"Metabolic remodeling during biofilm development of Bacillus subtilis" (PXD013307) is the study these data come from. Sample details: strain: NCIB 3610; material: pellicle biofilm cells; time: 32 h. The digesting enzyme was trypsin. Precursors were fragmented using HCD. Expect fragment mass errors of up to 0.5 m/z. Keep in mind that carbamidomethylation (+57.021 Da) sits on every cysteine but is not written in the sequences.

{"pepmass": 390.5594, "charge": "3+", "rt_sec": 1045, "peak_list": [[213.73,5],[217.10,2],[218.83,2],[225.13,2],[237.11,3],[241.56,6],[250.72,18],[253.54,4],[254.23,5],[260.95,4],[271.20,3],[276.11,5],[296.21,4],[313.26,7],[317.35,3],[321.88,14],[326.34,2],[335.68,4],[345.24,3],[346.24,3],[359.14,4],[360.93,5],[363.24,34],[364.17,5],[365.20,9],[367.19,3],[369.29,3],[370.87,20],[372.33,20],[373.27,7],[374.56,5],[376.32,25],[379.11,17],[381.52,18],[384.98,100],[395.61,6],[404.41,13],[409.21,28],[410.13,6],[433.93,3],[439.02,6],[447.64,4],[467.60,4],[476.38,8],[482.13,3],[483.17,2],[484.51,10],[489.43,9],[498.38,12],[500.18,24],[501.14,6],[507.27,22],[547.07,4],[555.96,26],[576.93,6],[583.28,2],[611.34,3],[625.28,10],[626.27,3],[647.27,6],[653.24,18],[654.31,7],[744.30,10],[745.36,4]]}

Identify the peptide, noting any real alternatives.
RRLPFHSTR
Probability correct: 99%

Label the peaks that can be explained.
250.72 (y4++); 276.11 (y2+); 313.26 (b2+); 363.24 (y3+); 364.17 (y3+ isotope); 384.98 (p-H2O+++); 404.41 (b6++); 409.21 (b3-NH3+); 410.13 (b3-NH3+ isotope); 489.43 (b8-H2O++); 498.38 (b8++ or y8-H2O++); 500.18 (y4+); 501.14 (y4+ isotope); 507.27 (y8++); 647.27 (y5+); 744.30 (y6+); 745.36 (y6+ isotope)

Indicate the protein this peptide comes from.
Zinc chaperone YciC (yciC, P94400), residues 266 to 274.

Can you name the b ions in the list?
b2 and b6.